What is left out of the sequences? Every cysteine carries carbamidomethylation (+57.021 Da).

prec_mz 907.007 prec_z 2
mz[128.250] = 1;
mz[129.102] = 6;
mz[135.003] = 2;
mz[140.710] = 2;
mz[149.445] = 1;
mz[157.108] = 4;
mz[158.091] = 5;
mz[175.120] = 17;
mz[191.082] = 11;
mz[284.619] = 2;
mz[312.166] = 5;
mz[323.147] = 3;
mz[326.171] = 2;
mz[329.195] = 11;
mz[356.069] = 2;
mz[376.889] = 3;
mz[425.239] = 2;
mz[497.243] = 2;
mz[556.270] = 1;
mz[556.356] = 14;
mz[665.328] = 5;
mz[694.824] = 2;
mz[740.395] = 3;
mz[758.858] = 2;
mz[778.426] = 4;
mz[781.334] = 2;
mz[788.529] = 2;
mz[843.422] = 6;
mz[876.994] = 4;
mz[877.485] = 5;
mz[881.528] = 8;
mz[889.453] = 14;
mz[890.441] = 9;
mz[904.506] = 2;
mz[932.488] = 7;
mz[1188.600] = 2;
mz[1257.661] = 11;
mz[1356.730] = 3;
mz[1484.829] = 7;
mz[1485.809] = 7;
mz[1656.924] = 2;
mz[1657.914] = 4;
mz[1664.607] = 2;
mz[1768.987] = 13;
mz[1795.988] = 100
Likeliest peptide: RVGGATYQVPVEVKPGR (confidence 90%)
Formula: C80H133N25O23
Bonds covered: 6 of 16
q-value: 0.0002
Species: Streptomyces rimosus
Measured neutral mass: 1811.999 Da
Stretches of unproven order: V2-V9, P10-E12, P15-G16
What each peak is:
mz[128.250] = 1 none;
mz[129.102] = 6 none;
mz[135.003] = 2 none;
mz[140.710] = 2 none;
mz[149.445] = 1 none;
mz[157.108] = 4 y1-H2O;
mz[158.091] = 5 y1-NH3;
mz[175.120] = 17 y1;
mz[191.082] = 11 none;
mz[284.619] = 2 none;
mz[312.166] = 5 y3-NH3;
mz[323.147] = 3 none;
mz[326.171] = 2 internal-PVE;
mz[329.195] = 11 y3;
mz[356.069] = 2 none;
mz[376.889] = 3 none;
mz[425.239] = 2 internal-VPVE;
mz[497.243] = 2 none;
mz[556.270] = 1 none;
mz[556.356] = 14 y5;
mz[665.328] = 5 none;
mz[694.824] = 2 none;
mz[740.395] = 3 none;
mz[758.858] = 2 none;
mz[778.426] = 4 none;
mz[781.334] = 2 none;
mz[788.529] = 2 none;
mz[843.422] = 6 none;
mz[876.994] = 4 none;
mz[877.485] = 5 none;
mz[881.528] = 8 y8;
mz[889.453] = 14 none;
mz[890.441] = 9 none;
mz[904.506] = 2 a9;
mz[932.488] = 7 b9;
mz[1188.600] = 2 none;
mz[1257.661] = 11 b12;
mz[1356.730] = 3 b13;
mz[1484.829] = 7 b14;
mz[1485.809] = 7 none;
mz[1656.924] = 2 y16;
mz[1657.914] = 4 none;
mz[1664.607] = 2 none;
mz[1768.987] = 13 none;
mz[1795.988] = 100 none

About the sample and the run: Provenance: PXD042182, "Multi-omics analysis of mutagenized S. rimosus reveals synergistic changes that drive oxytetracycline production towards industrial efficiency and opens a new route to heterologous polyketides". The analysed material came from Streptomyces rimosus subsp. rimosus. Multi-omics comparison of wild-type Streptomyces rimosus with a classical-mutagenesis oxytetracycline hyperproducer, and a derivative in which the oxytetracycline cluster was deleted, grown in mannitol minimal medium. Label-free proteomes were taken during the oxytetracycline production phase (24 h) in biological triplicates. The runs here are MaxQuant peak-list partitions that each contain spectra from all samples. Conditions of this sample: material: cells. The sample was digested using trypsin. Note that the instrument was Q Exactive HF. Peaks come from MaxQuant's processed lists, in which most multiply charged fragments are given as 1+.